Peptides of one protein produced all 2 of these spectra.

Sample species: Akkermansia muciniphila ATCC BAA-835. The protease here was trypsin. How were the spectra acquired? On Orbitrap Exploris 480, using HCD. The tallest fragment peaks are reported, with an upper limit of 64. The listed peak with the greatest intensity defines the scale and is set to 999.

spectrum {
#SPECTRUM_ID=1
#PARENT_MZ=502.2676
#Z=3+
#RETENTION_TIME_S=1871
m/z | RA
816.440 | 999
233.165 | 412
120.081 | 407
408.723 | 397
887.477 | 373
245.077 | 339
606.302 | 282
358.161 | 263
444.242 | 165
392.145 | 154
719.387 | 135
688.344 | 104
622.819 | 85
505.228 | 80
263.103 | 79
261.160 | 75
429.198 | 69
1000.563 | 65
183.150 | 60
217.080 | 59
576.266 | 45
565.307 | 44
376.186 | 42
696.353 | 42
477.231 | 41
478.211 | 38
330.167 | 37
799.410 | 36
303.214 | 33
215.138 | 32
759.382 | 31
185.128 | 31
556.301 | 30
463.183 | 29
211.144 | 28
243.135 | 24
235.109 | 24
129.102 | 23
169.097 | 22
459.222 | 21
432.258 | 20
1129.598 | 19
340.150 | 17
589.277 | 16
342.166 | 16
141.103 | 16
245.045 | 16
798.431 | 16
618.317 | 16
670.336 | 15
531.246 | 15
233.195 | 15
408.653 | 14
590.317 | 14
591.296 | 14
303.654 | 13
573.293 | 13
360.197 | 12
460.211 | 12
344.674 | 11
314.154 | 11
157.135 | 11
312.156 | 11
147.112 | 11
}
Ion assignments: 120.081 (imm. F); 129.102 (y1-H2O); 141.103 (int. AP-CO); 147.112 (y1); 157.135 (int. IA-CO); 169.097 (int. AP); 183.150 (int. PL-CO); 185.128 (int. IA); 211.144 (int. PL); 215.138 (int. EI-CO); 217.080 (int. DE-CO); 233.165 (a2); 235.109 (int. FD-CO); 243.135 (int. EI); 245.077 (int. DE); 261.160 (b2); 263.103 (int. FD); 303.214 (y2); 303.654 (y5(2+)); 314.154 (int. PLC); 340.150 (int. DEI-H2O); 358.161 (int. DEI); 360.197 (y6(2+)); 376.186 (b3); 392.145 (int. FDE); 408.723 (y7(2+)); 429.198 (int. DEIA); 432.258 (y3); 444.242 (y8(2+)); 477.231 (a4); 505.228 (b4); 556.301 (y10-H2O(2+)); 565.307 (y10(2+)); 589.277 (y5-NH3); 590.317 (a5); 606.302 (y5); 618.317 (b5); 622.819 (y11(2+)); 670.336 (int. PLCAER); 696.353 (y12(2+)); 719.387 (y6); 798.431 (y7-H2O); 799.410 (y7-NH3); 816.440 (y7); 887.477 (y8); 1000.563 (y9); 1129.598 (y10)
Proposed peptides:
1. LFDEIAPLCAERK	firm, 99%

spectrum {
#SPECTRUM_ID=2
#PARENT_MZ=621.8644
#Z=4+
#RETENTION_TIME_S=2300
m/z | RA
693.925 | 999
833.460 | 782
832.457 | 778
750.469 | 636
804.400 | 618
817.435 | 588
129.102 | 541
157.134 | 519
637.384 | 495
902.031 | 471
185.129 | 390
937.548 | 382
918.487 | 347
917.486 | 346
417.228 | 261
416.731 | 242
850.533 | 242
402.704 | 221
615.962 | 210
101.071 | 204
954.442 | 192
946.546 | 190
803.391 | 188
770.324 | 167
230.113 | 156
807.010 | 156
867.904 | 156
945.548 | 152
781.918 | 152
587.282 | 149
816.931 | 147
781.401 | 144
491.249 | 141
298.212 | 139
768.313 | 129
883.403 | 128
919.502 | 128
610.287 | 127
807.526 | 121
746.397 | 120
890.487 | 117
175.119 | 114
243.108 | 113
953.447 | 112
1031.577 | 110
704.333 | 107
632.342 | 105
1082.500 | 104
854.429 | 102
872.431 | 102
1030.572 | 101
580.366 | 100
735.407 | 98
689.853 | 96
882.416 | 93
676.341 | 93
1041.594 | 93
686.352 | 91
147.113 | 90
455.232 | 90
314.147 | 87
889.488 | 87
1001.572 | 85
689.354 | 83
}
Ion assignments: 101.071 (imm. Q); 129.102 (y1-H2O); 147.113 (y1); 157.134 (a2); 185.129 (b2); 298.212 (b3); 314.147 (int. ANQ); 580.366 (y11(2+)); 637.384 (y12(2+)); 693.925 (y13(2+)); 750.469 (y14(2+)); 807.010 (y15(2+)); 850.533 (y16(2+)); 872.431 (b9); 902.031 (y17(2+)); 937.548 (y18(2+)); 1001.572 (y19(2+))
Proposed peptides:
1. ALLANQACSLILNGRITTTLAKAK	firm, 99%
Likely interfering peptide: ERYLNQILPEAFAAVK [z=3] - 676.341 (b5); 735.407 (y7); 804.400 (b6); 832.457 (y8); 917.486 (b7); 945.548 (y9); 1030.572 (b8)

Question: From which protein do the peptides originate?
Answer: Large ribosomal subunit protein bL17 (rplQ, B2UL54).

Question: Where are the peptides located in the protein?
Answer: ALLANQACSLILNGRITTTLAKAK (19-42), LFDEIAPLCAERK (79-91).

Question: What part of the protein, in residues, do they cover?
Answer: covered=37; length=136 residues; coverage=27%